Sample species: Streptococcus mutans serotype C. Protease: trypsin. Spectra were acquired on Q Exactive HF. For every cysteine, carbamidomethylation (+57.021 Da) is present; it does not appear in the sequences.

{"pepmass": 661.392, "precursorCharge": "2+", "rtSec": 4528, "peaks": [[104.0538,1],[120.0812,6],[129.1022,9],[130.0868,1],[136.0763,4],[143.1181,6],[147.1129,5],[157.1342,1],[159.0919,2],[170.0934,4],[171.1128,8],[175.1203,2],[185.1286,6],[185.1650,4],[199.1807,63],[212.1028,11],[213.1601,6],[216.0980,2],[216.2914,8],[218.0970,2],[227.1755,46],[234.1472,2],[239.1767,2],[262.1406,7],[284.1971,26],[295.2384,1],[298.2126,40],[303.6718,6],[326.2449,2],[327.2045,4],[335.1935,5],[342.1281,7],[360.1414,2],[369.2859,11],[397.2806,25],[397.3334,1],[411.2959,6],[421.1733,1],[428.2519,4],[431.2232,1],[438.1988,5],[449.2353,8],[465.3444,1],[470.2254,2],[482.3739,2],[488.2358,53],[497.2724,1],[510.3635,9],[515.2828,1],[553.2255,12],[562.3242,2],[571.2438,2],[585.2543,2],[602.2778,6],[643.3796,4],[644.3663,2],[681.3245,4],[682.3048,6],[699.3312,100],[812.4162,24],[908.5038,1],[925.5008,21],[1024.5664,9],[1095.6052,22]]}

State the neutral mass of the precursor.
1320.769 Da, where the mass equals 2 times (m/z − 1.00728).

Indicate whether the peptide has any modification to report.
None to report.

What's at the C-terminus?
Lysine, symbol K.

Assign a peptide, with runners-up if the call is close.
IIAVLIPNPEDK, probability 99%

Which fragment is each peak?
- y(1)-H2O+, 129.10
- y(1)-NH3+, 130.09
- internal-AV-CO, 143.12
- y(1)+, 147.11
- internal-IA-CO, 157.13
- internal-AV, 171.11
- internal-IA, 185.13
- internal-VL-CO, 185.17
- a(2)+, 199.18
- internal-PN, 212.10
- internal-VL, 213.16
- b(2)+, 227.18
- y(2)+, 262.14
- internal-IAV, 284.20
- b(3)+, 298.21
- internal-VLI, 326.24
- internal-PED, 342.13
- a(4)+, 369.29
- b(4)+, 397.28
- internal-PNPE, 438.20
- y(4)-H2O+, 470.23
- a(5)+, 482.37
- y(4)+, 488.24
- b(5)+, 510.36
- internal-PNPED, 553.23
- y(5)-NH3+, 585.25
- y(5)+, 602.28
- y(6)-H2O+, 681.32
- y(6)-NH3+, 682.30
- y(6)+, 699.33
- y(7)+, 812.42
- y(8)+, 925.50
- y(9)+, 1024.57
- y(10)+, 1095.61

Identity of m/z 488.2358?
m/z 488.2358 represents y(4)+, namely the last 4 residues (PEDK), charge 1+.

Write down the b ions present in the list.
b2, b3, b4 and b5.

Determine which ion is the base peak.
m/z 699.3312 is due to y(6)+, that is, the last 6 residues (PNPEDK), charge 1+.